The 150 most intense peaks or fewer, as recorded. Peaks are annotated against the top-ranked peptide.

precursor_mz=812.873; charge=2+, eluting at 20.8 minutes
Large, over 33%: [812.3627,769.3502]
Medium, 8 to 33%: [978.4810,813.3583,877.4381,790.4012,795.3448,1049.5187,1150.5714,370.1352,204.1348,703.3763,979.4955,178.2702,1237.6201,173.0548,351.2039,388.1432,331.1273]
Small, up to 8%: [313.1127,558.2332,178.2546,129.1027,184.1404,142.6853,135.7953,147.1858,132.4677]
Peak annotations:
204.1348 → y_2
703.3763 → y_9
790.4012 → y_10
877.4381 → y_11
978.4810 → y_12
1049.5187 → y_13
1150.5714 → y_14
1237.6201 → y_15
173.0548 → b_1
331.1273 → b_3
388.1432 → b_4
129.1027 → y_1-H2O
313.1127 → b_3-H2O
370.1352 → b_4-H2O
Sequences that fit:
- [Carbamyl]-EGTGSTATSSGSAGGAVGK: 85%
- other: 15%
Molecular formula: C62H105N21O30; Theoretical neutral mass: 1623.7336 Da; Share of listed intensity explained: 45%; Precursor neutral mass: 1623.731 Da

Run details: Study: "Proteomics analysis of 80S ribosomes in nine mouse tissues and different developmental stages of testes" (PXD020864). The sample comes from Mus musculus. Recorded for this sample: material: kidney; time: adult; extract: 80S ribosome (monosome) proteins. The protease here was trypsin. Mass spectrometer: Orbitrap Fusion Lumos. Fragmentation method: HCD.